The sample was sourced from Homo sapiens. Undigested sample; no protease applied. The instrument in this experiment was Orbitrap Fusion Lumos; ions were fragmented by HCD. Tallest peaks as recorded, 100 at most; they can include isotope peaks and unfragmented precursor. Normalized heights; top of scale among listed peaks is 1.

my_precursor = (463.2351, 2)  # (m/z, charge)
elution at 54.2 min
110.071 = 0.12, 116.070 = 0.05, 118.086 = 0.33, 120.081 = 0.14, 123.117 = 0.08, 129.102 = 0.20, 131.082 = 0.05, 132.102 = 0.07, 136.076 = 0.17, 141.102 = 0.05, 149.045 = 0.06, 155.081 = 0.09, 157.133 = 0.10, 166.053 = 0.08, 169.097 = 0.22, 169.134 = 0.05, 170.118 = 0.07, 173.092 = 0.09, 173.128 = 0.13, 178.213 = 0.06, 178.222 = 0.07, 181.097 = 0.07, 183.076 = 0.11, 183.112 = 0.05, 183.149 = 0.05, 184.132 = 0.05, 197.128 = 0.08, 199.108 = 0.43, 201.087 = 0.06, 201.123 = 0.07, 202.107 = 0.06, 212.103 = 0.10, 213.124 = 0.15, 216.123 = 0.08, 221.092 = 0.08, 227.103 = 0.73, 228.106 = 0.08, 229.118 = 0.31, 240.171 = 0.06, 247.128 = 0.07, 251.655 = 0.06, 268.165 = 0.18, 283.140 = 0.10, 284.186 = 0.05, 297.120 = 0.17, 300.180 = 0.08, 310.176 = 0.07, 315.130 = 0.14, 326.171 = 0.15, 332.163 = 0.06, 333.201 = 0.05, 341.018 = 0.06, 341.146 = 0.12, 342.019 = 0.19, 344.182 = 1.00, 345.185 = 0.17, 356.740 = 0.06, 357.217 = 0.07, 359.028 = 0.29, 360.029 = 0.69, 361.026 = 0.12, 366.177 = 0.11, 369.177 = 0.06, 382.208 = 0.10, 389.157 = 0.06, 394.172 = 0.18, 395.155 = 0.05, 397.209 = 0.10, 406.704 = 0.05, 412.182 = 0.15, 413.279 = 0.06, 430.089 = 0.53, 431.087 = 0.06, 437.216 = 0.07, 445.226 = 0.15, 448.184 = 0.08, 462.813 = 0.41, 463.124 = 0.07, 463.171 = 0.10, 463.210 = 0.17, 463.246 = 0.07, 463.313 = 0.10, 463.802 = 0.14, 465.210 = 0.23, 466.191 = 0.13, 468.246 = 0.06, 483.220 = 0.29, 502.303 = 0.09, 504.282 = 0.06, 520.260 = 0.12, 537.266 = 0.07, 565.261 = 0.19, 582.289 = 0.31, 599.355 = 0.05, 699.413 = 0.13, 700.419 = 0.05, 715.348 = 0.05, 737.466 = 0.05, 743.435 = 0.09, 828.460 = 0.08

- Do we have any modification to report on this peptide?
  Nope.

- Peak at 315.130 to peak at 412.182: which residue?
  Gap 97.052: proline (P), residue mass 97.053.

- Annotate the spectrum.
  118.086 y_1, 173.092 a_2, 183.076 b_2-H2O, 201.087 b_2, 229.118 y_2-H2O, 247.128 y_2, 268.165 internal PAV, 283.140 internal ANP, 297.120 b_3-H2O, 315.130 b_3, 326.171 y_3-H2O, 344.182 y_3, 345.185 y_3 isotope, 382.208 internal NPAV, 394.172 b_4-H2O, 395.155 b_4-NH3, 397.209 internal AVPE, 412.182 b_4, 465.210 b_5-H2O, 466.191 b_5-NH3, 483.220 b_5, 565.261 b_6-NH3, 582.289 b_6

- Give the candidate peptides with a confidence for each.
    EANPAVPEV, probability 0.99

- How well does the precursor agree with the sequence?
  The error is +0.4 ppm relative to the theoretical m/z of 463.2349.

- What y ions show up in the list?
  y1, y2 and y3.